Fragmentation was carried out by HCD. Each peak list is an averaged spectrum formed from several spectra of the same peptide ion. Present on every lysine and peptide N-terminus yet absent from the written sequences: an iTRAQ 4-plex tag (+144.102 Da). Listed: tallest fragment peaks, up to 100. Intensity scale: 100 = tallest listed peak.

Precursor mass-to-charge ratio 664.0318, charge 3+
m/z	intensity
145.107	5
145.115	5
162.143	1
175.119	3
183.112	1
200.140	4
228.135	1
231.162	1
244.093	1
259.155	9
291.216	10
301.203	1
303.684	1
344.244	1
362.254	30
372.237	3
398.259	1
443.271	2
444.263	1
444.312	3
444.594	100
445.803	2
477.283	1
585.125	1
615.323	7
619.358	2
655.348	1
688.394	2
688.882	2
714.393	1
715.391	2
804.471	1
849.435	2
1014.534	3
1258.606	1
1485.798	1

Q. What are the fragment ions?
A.
- 145.107: tag ion
- 231.162: a1
- 244.093: int(AGD)
- 259.155: b1
- 291.216: y1
- 344.244: a2
- 362.254: y2
- 372.237: b2
- 443.271: b3
- 477.283: y3
- 615.323: b5
- 619.358: y5
- 688.394: y12(2+)
- 714.393: b6
- 849.435: y7

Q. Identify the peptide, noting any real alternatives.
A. NLAGDVIGTRTEAADAK
Estimated confidence: 0.99

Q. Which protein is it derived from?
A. Chlorophyll a-b binding protein CP29.1, chloroplastic (LHCB4.1, Q07473), residues 104 to 120.

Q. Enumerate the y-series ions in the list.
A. y1, y2, y3, y5, y7 and y12.